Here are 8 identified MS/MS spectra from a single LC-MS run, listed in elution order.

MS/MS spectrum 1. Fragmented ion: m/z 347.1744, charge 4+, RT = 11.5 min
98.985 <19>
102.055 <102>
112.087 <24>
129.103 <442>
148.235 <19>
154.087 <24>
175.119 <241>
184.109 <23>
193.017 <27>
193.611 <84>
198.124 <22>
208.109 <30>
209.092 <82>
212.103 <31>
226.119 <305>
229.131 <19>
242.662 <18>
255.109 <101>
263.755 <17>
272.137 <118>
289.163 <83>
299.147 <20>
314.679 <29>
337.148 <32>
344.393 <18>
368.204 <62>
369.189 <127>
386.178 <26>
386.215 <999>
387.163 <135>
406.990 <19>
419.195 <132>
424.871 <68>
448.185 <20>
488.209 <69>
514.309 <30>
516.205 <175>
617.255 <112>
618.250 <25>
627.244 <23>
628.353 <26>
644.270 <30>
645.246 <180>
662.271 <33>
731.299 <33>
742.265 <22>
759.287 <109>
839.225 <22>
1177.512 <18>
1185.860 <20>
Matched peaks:
175.12,y(1) +R
289.16,y(2) +N
386.22,y(3) +P
193.61,y(3)²⁺
514.31,y(4) +K
628.35,y(5) +N
314.68,y(5)²⁺
424.87,y(10)³⁺
272.14,y(2)-NH3
368.20,y(3)-H2O
369.19,y(3)-NH3
184.11,b(3)-H2O²⁺
212.10,PN internal
387.16,DRD internal
516.21,DRDE internal
102.06,Imm-E
112.09,Imm-R-NH3
Ranking:
#1 IDRDEENKPNR (99%)
Chemical formula: C55H92N20O22
Mass error: -0.7 ppm
Precursor neutral mass: 1384.668 Da

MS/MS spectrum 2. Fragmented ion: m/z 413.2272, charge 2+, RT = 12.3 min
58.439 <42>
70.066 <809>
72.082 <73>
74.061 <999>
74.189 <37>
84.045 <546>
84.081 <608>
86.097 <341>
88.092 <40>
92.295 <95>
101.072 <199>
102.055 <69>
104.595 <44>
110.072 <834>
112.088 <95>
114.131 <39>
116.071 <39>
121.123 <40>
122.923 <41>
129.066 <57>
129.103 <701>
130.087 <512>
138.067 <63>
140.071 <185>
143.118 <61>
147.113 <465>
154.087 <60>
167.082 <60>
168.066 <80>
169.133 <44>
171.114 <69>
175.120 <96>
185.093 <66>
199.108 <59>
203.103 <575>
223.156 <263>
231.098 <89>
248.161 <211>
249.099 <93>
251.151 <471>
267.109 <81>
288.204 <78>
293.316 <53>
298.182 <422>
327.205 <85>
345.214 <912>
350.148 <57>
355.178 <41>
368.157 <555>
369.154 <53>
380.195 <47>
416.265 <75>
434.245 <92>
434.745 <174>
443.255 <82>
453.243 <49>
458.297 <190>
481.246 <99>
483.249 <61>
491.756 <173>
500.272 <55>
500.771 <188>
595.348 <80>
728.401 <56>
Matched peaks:
147.11,y(1) +K
248.16,y(2) +T
345.21,y(3) +P
458.30,y(4) +L
298.18,y(5)²⁺ +H
231.10,b(2) +TE
368.16,b(3) +H
481.25,b(4) +L
129.10,y(1)-H2O
130.09,y(1)-NH3
327.21,y(3)-H2O
350.15,b(3)-H2O
74.06,a(1)
203.10,a(2)
171.11,PT-CO internal
199.11,PT internal
223.16,HL-CO internal
249.10,EH-H2O internal
251.15,HL internal
267.11,EH internal
380.20,EHL internal
70.07,Imm-P
84.05,Imm-E-H2O
84.08,Imm-K-NH3
86.10,Imm-L/I
102.06,Imm-E
110.07,Imm-H
Ranking:
#1 TEHLPTK (99%)
Chemical formula: C36H60N10O12
Mass error: +0.8 ppm
Precursor neutral mass: 824.440 Da

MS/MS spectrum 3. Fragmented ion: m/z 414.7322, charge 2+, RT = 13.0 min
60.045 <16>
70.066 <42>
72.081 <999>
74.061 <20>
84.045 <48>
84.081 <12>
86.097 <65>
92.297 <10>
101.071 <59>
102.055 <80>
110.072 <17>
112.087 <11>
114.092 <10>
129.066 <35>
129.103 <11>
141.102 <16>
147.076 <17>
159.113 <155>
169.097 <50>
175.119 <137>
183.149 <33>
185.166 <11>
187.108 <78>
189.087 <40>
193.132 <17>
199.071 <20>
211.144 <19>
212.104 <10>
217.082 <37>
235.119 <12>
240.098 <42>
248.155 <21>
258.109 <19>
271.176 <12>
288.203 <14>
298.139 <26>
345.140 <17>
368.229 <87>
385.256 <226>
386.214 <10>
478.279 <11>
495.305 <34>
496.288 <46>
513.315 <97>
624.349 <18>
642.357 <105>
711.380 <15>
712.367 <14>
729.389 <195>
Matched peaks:
175.12,y(1) +R
288.20,y(2) +I
385.26,y(3) +P
513.32,y(4) +Q
642.36,y(5) +E
729.39,y(6) +S
187.11,b(2) +VS
271.18,y(2)-NH3
368.23,y(3)-NH3
495.31,y(4)-H2O
496.29,y(4)-NH3
624.35,y(5)-H2O
711.38,y(6)-H2O
712.37,y(6)-NH3
169.10,b(2)-H2O
298.14,b(3)-H2O
159.11,a(2)
183.15,PI-CO internal
189.09,SE-CO internal
199.07,SE-H2O internal
211.14,PI internal
217.08,SE internal
240.10,EQ-H2O internal
258.11,EQ internal
345.14,SEQ internal
60.05,Imm-S
70.07,Imm-P
72.08,Imm-V
84.05,Imm-E-H2O
86.10,Imm-L/I
101.07,Imm-Q
102.06,Imm-E
112.09,Imm-R-NH3
Ranking:
#1 VSEQPIR (99%)
Chemical formula: C35H61N11O12
Mass error: -0.3 ppm
Precursor neutral mass: 827.450 Da

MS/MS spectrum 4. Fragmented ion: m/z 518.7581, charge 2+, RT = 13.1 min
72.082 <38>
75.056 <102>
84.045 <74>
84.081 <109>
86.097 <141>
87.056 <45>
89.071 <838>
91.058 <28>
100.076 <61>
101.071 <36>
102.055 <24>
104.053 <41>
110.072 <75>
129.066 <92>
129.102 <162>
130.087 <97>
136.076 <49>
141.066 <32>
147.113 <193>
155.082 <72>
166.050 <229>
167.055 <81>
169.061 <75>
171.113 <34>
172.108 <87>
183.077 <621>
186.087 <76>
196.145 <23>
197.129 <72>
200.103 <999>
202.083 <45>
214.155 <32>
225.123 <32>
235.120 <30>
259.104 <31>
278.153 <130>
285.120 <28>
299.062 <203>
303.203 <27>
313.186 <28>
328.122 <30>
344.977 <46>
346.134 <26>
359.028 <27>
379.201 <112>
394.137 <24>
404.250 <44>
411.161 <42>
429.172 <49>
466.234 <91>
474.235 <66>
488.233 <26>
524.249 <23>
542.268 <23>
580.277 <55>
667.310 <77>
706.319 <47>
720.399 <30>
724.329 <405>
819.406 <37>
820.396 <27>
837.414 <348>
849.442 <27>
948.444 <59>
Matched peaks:
147.11,y(1) +K
278.15,y(2) +M
379.20,y(3) +T
466.23,y(4) +S
580.28,y(5) +N
667.31,y(6) +S
724.33,y(7) +G
837.41,y(8) +L
200.10,b(2) +AQ
313.19,b(3) +L
129.10,y(1)-H2O
130.09,y(1)-NH3
706.32,y(7)-H2O
819.41,y(8)-H2O
948.44,y(9)-NH3
474.24,y(9)-H2O²⁺
183.08,b(2)-NH3
172.11,a(2)
171.11,LG internal
202.08,SN internal
259.10,GSN internal
346.13,GSNS internal
84.05,Imm-Q-NH3
84.08,Imm-K-NH3
86.10,Imm-L/I
87.06,Imm-N
101.07,Imm-Q
104.05,Imm-M
Ranking:
#1 AQLGSNSTMK (99%)
Chemical formula: C41H73N13O16S
Mass error: -0.2 ppm
Precursor neutral mass: 1035.502 Da

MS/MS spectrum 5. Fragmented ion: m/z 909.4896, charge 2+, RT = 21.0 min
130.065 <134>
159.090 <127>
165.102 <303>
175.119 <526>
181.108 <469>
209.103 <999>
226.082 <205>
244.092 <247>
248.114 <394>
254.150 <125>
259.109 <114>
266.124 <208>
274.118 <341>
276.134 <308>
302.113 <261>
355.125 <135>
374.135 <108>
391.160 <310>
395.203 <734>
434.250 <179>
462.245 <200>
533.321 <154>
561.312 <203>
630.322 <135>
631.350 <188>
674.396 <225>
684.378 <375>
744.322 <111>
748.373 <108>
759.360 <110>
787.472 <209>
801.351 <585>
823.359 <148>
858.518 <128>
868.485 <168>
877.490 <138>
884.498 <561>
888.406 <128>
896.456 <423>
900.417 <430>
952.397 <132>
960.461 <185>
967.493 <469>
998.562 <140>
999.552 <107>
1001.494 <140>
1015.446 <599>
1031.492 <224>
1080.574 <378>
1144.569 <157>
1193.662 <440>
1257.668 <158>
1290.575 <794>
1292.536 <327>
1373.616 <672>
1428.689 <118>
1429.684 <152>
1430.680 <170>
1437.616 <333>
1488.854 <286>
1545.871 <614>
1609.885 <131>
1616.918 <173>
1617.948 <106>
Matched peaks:
175.12,y(1) +R
748.37,y(6)
960.46,y(8) +PD
1031.49,y(9) +A
1144.57,y(10) +I
1257.67,y(11) +L
209.10,b(2) +HA
266.12,b(3) +G
462.25,b(5) +PV
561.31,b(6) +V
674.40,b(7) +L
858.52,b(9) +IA
684.38,y(6)-CH4SO
896.46,y(8)-CH4SO
967.49,y(9)-CH4SO
1080.57,y(10)-CH4SO
1193.66,y(11)-CH4SO
1488.85,y(14)-CH4SO
1545.87,y(15)-CH4SO
1616.92,y(16)-CH4SO
248.11,b(3)-H2O
181.11,a(2)
434.25,a(5)
533.32,a(6)
877.49,prec-CH4SO²⁺
254.15,GPV internal
Ranking:
#1 HAGPVVLIAPDM(+15.99)QNALR (99%)
Chemical formula: C79H132N24O23S
Mass error: +1.6 ppm
Precursor neutral mass: 1816.965 Da

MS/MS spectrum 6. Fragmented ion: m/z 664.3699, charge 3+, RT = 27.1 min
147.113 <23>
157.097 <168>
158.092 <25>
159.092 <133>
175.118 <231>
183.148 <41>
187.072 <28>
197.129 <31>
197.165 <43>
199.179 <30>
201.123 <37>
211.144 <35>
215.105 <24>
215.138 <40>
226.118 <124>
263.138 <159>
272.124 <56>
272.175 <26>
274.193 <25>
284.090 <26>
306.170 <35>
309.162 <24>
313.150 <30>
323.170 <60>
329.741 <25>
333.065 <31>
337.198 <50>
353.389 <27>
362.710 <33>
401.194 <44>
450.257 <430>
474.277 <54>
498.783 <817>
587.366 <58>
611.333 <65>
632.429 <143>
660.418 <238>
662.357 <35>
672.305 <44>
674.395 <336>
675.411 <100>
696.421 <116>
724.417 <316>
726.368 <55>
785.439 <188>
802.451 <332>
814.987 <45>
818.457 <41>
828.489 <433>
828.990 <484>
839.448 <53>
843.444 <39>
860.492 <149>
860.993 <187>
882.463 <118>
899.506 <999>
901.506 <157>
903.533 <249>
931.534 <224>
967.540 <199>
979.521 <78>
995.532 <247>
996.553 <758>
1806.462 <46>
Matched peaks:
175.12,y(1) +R
474.28,y(3) +WL
587.37,y(4) +L
674.40,y(5) +S
802.45,y(6) +Q
899.51,y(7) +P
450.26,y(7)²⁺
996.55,y(8) +P
498.78,y(8)²⁺
860.49,y(14)²⁺
967.54,y(16)²⁺ +VD
157.10,b(2) +GV
272.12,b(3) +D
672.31,b(6) +PM(+15.99)R
882.46,b(8) +PL
995.53,b(9) +L
158.09,y(1)-NH3
785.44,y(6)-NH3
979.52,y(8)-NH3
828.49,y(14)-CH4SO²⁺
931.53,b(9)-CH4SO
843.44,b(15)-H2O²⁺
183.15,PL-CO internal
201.12,SL internal
211.14,PL internal
226.12,PQ internal
313.15,PQS internal
323.17,PPQ internal
401.19,PM(+15.99)R internal
611.33,PM(+15.99)RPL internal
724.42,PM(+15.99)RPLL internal
159.09,Imm-W
828.99,y(14)-CH4SO²⁺ M+1
860.99,y(14)²⁺ M+1
Ranking:
#1 GVDPM(+15.99)RPLLPPQSLWLR (99%)
Chemical formula: C91H147N25O23S
Mass error: +2.8 ppm
Precursor neutral mass: 1990.088 Da

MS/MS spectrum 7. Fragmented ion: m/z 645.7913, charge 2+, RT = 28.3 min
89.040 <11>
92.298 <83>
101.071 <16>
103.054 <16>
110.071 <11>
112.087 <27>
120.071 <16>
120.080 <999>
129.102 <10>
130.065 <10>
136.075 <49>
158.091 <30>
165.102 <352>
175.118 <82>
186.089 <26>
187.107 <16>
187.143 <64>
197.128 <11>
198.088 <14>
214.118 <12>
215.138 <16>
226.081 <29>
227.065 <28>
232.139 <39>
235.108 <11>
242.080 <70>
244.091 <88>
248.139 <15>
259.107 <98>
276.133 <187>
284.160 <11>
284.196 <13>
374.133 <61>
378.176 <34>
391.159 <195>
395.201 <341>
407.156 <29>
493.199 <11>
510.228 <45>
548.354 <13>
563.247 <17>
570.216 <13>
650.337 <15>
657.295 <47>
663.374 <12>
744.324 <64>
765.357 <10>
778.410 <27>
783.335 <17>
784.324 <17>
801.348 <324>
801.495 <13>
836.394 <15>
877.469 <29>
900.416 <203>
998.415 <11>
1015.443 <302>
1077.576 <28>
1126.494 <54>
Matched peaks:
175.12,y(1) +R
232.14,y(2) +G
395.20,y(3) +Y
510.23,y(4) +D
657.30,y(5) +F
744.32,y(6) +S
801.35,y(7) +G
900.42,y(8) +V
1015.44,y(9) +D
276.13,b(2) +FQ
391.16,b(3) +D
158.09,y(1)-NH3
378.18,y(3)-NH3
493.20,y(4)-NH3
783.34,y(7)-H2O
784.32,y(7)-NH3
998.42,y(9)-NH3
563.25,y(10)-H2O²⁺
259.11,b(2)-NH3
374.13,b(3)-NH3
248.14,a(2)
235.11,SF internal
244.09,QD internal
407.16,GSFD internal
101.07,Imm-Q
112.09,Imm-R-NH3
120.08,Imm-F
136.08,Imm-Y
Ranking:
#1 FQDVGSFDYGR (99%)
Chemical formula: C58H79N15O19
Mass error: +0.3 ppm
Precursor neutral mass: 1289.568 Da

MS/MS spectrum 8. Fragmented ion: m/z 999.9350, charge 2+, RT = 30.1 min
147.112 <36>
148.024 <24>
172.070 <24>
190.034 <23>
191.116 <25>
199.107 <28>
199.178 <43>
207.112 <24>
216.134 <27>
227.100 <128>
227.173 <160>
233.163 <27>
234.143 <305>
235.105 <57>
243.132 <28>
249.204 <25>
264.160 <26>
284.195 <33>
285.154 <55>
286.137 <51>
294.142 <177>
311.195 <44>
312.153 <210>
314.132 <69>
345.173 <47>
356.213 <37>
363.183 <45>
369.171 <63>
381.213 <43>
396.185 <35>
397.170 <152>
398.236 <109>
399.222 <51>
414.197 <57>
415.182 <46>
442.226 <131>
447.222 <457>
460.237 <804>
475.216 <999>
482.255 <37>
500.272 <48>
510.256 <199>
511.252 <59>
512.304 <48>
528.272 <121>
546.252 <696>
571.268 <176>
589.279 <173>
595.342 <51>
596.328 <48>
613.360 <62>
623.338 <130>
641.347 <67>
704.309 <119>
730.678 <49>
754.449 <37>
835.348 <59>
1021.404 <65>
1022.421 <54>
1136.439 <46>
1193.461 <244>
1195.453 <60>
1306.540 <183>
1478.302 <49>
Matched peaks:
147.11,y(1) +K
234.14,y(2) +S
363.18,y(3) +E
460.24,y(4) +P
589.28,y(5) +E
704.31,y(6) +D
835.35,y(7) +M
1021.40,y(9) +GE
1136.44,y(10) +D
1193.46,y(11) +G
1306.54,y(12) +L
312.15,b(3) +(-17.03)-QTV
475.22,b(4) +Y
546.25,b(5) +A
216.13,y(2)-H2O
345.17,y(3)-H2O
442.23,y(4)-H2O
571.27,y(5)-H2O
294.14,b(3)-H2O
447.22,a(4)
199.11,EP-CO internal
207.11,YA-CO internal
227.10,EP internal
235.11,YA internal
286.14,LGD internal
314.13,PES internal
Ranking:
#1 (-17.03)-QTVYAFLGDGEMDEPESK (99%)
Chemical formula: C87H127N19O33S
Mass error: -0.5 ppm
Precursor neutral mass: 1997.855 Da

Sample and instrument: The proteins underwent trypsin digestion. Fragmentation used: HCD.